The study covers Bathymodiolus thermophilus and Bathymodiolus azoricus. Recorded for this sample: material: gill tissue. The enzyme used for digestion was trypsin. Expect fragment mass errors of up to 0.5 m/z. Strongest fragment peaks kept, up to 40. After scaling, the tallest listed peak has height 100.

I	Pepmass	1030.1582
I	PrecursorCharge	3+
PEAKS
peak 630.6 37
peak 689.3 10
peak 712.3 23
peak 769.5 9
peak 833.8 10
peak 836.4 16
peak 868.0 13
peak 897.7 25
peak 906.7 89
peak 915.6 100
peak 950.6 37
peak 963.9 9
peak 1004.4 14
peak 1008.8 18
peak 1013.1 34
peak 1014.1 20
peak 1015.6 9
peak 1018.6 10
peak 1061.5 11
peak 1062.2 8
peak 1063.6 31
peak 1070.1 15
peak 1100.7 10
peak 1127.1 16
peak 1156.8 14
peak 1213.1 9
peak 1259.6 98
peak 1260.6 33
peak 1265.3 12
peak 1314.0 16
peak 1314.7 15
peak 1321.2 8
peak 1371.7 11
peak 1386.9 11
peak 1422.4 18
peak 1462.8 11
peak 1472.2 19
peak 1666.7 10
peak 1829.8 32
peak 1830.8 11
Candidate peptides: {"ASGTMTDIDNLM(+15.99)RDEYPVINFQVDTVK": "secure"}
Modifications: oxidation on M12 | Intensity explained: 79% | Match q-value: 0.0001 | Observed mass: 3087.453 Da | Order not fixed by the main ion series: A1-T4, T6-D7, D9-D14, E15-Y16, Q22-V23, T25-K27
Interpreted peaks: y(11)++ at 630.6, y(6) at 689.3, b(14)++ at 769.5, b(15)++ or y(14)++ at 833.8, y(7) at 836.4, b(16)-H2O++ or b(16)-NH3++ at 906.7, b(16)++ at 915.6, y(8) at 950.6, b(17)++ at 963.9, b(18)-H2O++ at 1004.4, b(18)++ at 1013.1, y(9) at 1063.6, b(19)++ at 1070.1, b(20)++ at 1127.1, y(19)++ at 1156.8, y(20)++ at 1213.1, y(11) at 1259.6, y(11) iso1 at 1260.6, b(23)++ at 1314.0, y(22)++ at 1321.2, b(24)++ at 1371.7, y(23)++ at 1386.9, b(25)++ or b(13) at 1422.4, b(26)-H2O++ at 1462.8, b(15) or y(14) at 1666.7, b(16) at 1829.8, b(16) iso1 at 1830.8